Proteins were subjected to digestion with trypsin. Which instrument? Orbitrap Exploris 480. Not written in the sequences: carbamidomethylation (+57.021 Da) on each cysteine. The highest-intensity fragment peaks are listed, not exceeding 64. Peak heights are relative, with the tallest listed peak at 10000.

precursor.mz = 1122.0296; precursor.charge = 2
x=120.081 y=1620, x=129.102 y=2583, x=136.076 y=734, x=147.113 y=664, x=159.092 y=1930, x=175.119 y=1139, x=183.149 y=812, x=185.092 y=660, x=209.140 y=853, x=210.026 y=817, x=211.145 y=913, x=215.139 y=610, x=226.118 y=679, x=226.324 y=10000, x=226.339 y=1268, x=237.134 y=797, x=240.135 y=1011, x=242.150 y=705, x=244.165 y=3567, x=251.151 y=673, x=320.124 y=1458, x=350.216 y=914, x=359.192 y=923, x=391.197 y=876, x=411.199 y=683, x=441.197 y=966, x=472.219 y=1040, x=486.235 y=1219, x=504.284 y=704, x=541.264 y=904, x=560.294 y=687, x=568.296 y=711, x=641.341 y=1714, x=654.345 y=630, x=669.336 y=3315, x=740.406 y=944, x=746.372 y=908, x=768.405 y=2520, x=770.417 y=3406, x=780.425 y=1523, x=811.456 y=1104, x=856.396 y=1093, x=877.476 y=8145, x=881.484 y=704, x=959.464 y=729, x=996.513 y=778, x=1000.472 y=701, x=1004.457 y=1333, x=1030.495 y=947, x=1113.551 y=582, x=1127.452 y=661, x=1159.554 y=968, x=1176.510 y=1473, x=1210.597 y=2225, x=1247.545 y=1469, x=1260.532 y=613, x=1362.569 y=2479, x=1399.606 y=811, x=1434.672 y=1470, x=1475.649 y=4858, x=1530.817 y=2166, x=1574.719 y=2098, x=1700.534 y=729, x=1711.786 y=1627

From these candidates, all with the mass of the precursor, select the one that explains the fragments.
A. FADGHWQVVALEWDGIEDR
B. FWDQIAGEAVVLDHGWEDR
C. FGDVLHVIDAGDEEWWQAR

C, peptide FGDVLHVIDAGDEEWWQAR.

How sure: 0.99
Ion assignments:
immonium F: 120.081
immonium W: 159.092
y1: 175.119
b3: 320.124
internal-VLH: 350.216
y4: 560.294
a6: 641.341
b6: 669.336
a7: 740.406
y5: 746.372
b7: 768.405
y14++: 856.396
b8: 881.484
b9: 996.513
y7: 1004.457
y9: 1176.510
y10: 1247.545
y11: 1362.569
y12: 1475.649
y13: 1574.719
y14: 1711.786